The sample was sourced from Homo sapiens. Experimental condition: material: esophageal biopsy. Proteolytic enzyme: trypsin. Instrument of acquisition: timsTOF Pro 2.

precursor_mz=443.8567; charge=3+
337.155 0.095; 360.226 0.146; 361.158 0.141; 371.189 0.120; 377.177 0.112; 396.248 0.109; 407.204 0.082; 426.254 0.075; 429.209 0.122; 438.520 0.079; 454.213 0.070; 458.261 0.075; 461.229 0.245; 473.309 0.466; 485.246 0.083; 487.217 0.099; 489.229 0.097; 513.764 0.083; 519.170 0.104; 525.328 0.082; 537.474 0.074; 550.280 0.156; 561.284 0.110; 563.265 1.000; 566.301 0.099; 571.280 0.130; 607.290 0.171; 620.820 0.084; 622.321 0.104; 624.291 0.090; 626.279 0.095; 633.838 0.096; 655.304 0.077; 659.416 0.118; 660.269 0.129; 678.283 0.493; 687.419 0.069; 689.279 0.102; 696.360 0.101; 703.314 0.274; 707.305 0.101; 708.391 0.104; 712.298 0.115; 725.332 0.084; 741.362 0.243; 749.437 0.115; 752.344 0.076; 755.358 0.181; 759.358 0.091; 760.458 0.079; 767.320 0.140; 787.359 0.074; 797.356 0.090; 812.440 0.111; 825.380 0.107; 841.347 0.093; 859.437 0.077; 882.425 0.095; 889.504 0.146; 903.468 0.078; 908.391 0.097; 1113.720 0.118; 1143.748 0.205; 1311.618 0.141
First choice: GRM(+15.99)QYDWSDR
Certainty: 90%
Close rivals: none
Mods: oxidation on M3
Monoisotopic mass: 1328.5568 Da
Backbone bonds with an ion: 4 of 9
Precursor neutral mass: 1328.548 Da
Order taken from the database: G1-Q4, S8-R10
What each peak is: 377.18 y(3) | 563.27 y(4) | 678.28 y(5) | 841.35 y(6) | 489.23 b(4) | 767.32 b(6) | 660.27 y(5)-H2O | 703.31 b(6)-CH4SO | 461.23 a(4)